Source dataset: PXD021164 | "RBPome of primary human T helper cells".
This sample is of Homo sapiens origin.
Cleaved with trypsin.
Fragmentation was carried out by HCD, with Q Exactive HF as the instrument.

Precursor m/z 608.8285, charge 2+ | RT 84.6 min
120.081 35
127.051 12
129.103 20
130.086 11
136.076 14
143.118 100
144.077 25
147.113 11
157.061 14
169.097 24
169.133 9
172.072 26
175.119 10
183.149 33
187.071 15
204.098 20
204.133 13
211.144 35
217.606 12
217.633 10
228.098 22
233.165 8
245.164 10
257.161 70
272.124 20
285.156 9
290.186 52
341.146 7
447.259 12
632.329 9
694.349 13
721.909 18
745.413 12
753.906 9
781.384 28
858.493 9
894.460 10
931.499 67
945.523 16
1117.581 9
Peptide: VD(+57.02)SLLENLEK [40%]
Measured neutral mass: 1215.642 Da
Fragment annotation:
b(2)	272.124
y(1)-18	129.103
y(8)	945.523
y(6)	745.413
y(1)	147.113
y(1)-17	130.086
y(9)	1117.581
y(7)	858.493
y(5)	632.329
b(3)-18	341.146